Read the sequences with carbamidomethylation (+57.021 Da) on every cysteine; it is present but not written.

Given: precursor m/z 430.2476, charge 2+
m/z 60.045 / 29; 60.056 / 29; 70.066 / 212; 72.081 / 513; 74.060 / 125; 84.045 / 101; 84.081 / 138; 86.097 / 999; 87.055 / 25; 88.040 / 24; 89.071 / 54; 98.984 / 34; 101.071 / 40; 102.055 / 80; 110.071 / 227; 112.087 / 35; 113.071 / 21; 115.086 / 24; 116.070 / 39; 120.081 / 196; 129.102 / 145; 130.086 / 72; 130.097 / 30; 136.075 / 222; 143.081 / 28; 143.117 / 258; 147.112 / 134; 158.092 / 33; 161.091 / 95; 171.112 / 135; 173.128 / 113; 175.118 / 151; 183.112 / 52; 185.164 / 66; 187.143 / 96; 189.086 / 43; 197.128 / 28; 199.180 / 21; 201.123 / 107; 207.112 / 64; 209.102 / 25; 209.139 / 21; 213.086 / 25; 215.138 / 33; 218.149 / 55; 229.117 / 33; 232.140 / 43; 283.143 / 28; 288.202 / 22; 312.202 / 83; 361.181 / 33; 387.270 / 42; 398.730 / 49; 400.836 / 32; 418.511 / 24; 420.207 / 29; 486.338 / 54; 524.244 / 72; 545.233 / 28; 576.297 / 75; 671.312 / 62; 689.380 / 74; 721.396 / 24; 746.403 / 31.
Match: AVLGVSDAK, probability 0.99
Molecular formula: C37H66N10O13; Monoisotopic mass: 858.4811 Da; Explained intensity: 48%; Backbone bonds with an ion: 5 of 8; Organism: Sparus aurata; Precursor neutral mass: 858.481 Da; Stretches of unproven order: A1-V2, G4-V5, S6-D7
Peak labels: 60.045 = imm(S); 72.081 = imm(V); 84.081 = imm(K-NH3); 86.097 = imm(L/I); 88.040 = imm(D); 129.102 = y1-H2O; 130.086 = y1-NH3; 143.117 = a2; 147.112 = y1; 171.112 = b2; 201.123 = y2-NH3; 218.149 = y2; 420.207 = y4; 576.297 = y6; 689.380 = y7

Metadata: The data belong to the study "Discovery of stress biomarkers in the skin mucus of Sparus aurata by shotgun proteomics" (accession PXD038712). Species: Sparus aurata. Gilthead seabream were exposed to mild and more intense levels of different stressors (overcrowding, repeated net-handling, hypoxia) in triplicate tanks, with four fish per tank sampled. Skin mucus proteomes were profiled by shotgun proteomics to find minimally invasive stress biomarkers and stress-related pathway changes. Experimental condition: material: skin mucus; treatment: hypoxia. The proteins underwent trypsin digestion. What were the spectra measured on? Q Exactive.